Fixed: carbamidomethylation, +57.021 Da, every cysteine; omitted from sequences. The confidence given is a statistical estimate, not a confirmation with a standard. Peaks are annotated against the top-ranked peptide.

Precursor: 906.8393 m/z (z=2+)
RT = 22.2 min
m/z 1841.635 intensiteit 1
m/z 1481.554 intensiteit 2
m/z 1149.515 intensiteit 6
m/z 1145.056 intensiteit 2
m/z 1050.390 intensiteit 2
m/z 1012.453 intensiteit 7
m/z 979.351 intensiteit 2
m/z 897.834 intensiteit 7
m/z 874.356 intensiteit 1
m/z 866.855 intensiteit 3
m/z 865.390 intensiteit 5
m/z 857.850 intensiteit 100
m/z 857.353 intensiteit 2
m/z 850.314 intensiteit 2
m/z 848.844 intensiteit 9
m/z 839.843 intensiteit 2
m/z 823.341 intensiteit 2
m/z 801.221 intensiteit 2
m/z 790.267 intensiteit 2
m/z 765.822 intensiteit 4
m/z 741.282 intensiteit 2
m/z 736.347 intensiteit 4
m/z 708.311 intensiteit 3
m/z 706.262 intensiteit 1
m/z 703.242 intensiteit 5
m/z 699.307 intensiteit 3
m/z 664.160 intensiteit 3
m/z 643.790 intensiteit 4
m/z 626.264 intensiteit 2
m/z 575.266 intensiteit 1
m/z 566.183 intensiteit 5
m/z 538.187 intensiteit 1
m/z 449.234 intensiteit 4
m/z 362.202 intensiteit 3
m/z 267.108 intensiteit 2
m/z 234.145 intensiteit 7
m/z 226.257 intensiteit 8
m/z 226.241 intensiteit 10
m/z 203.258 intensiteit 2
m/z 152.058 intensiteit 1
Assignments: y2 = 234.15, y4 = 362.20, y5 = 449.23, y8 = 736.35, y9 = 865.39, y10 = 1012.45, y11 = 1149.52, y11++ = 575.27, y12++ = 643.79, y13++ = 708.31, y14++ = 765.82, y15++ = 823.34, b5 = 664.16, b6 = 801.22, b14++ = 790.27, y13-H2O++ = 699.31, b5-H3PO4 = 566.18, b6-H3PO4 = 703.24, b7-H3PO4 = 850.31, b8-H3PO4 = 979.35, b9-H3PO4 = 1050.39, b14-H3PO4 = 1481.55, b14-H3PO4++ = 741.28, p-H3PO4++ = 857.85, p-H2O++ = 897.83, internal EH = 267.11
Suggested sequence: S(ph)DDEHHFEASESGASK, 99%
Elemental formula: C70H102N21O34P
Calculated monoisotopic mass: 1811.6636 Da
Bond coverage: 11 of 15
Measured neutral mass: 1811.664 Da
Order not fixed by the main ion series: A9-E11, G13-A14, S15-K16

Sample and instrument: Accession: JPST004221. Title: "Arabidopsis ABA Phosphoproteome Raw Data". The biological material was derived from Arabidopsis thaliana. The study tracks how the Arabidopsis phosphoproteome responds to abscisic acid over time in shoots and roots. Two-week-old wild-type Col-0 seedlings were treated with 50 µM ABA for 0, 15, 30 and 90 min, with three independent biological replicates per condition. Experimental condition: strain: Col-0; genotype: wild type; material: root; treatment: abscisic acid (ABA); dose: 50 µM; time: 0 min; extract: phosphopeptide enrichment (HAMMOC). Proteolytic enzyme: trypsin. The measurements used Q Exactive as the mass spectrometer and HCD for fragmentation.